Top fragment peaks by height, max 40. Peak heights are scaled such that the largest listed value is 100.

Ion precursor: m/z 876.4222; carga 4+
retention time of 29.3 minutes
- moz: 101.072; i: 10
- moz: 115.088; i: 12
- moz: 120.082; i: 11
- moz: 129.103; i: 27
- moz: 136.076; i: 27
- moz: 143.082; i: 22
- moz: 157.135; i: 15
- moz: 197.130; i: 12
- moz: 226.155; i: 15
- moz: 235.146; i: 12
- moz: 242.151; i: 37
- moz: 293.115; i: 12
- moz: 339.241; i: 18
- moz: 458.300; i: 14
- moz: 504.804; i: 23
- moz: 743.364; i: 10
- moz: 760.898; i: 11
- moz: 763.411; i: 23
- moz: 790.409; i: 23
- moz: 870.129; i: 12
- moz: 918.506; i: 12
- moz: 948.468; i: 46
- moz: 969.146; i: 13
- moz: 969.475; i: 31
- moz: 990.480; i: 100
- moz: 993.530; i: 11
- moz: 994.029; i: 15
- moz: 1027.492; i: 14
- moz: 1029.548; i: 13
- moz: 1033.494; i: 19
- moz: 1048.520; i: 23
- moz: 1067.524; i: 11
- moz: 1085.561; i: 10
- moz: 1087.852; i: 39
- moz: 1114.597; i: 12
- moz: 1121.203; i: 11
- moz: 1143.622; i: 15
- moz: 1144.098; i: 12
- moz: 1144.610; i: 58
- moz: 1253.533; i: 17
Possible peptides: {"AAVYEPEM(ox)WDAKSLPYDTAEMGLKGSPTSVSR": "probable"}
Formula: C153H236N38O52S2
Share of listed intensity explained: 46%
Measured neutral mass: 3501.660 Da
Residues the ladder does not order: P6-K12, S13-L14, P15-D17, T18-L23, G25-R32
Explained peaks: {"y8": 790.409, "y9": 918.506, "y15^2": 760.898, "y18^2": 948.468, "y20^2": 1048.520, "y27^3": 990.480, "y28^3": 1033.494, "y29^3": 1087.852, "b2": 143.082, "b3": 242.151, "a2": 115.088, "int YE": 293.115, "imm. Y": 136.076}

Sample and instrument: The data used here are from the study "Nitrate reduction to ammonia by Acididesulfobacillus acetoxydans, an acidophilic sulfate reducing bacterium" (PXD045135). The origin of the sample is Acididesulfobacillus acetoxydans. The sample: strain: DSM 29876; material: cells; medium: anoxic basal medium with glycerol and yeast extract; time: mid-exponential phase; treatment: sulfate as electron acceptor (20 mM sulfate). Proteins were cut into peptides with trypsin. The fragmentation method was HCD, and the measurements were made on Orbitrap Exploris 480.